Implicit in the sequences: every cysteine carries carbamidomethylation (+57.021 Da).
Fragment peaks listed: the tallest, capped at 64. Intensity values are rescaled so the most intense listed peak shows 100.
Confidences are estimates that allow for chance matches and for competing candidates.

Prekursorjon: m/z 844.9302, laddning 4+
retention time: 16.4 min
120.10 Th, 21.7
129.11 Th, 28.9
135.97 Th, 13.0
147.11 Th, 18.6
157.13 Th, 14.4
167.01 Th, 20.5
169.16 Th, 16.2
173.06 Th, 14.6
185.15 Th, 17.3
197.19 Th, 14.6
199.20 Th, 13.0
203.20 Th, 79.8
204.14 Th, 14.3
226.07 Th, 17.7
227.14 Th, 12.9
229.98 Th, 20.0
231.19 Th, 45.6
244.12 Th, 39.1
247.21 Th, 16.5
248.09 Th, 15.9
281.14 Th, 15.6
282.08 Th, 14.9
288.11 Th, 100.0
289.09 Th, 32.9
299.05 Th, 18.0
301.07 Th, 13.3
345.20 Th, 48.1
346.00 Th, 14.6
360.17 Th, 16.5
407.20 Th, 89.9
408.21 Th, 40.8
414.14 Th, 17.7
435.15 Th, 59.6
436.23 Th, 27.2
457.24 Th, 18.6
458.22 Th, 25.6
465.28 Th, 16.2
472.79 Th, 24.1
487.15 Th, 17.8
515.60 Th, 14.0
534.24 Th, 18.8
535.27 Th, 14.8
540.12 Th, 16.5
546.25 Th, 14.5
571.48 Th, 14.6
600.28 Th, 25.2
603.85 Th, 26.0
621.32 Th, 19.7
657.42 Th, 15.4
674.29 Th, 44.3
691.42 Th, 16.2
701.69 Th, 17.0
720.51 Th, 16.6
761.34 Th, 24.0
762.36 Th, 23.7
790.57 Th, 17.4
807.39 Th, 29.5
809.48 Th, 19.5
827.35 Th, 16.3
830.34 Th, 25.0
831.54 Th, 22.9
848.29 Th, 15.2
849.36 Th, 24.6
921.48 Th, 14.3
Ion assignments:
* 147.11 = y1 +K
* 244.12 = y2 +P
* 345.20 = y3 +T
* 173.06 = y3(2+)
* 458.22 = y4 +L
* 621.32 = y5 +Y
* 720.51 = y6 +V
* 807.39 = y7 +S
* 830.34 = b7
* 465.28 = b8(2+) +V
* 226.07 = y2-18
* 135.97 = Y immonium
Best match: MKDNDLLVTELYHDPSNDAITALSVYLTPK
How sure: 0.90
Modifications: none
Formula: C150H238N36O50S
Calculated monoisotopic mass: 3375.6908 Da
Precursor mass error: +0.3 ppm
Matched intensity: 18%
Bonds covered: 9 of 29
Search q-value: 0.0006
Neutral mass: 3375.692 Da
Order not fixed by the main ion series: M1-L7, T9-L23

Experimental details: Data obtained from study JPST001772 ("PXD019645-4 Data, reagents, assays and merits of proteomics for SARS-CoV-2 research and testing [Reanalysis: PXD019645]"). Enzyme: trypsin. The instrument used was Orbitrap Fusion Lumos. Low-resolution MS/MS; allow 0.5 m/z on fragment masses.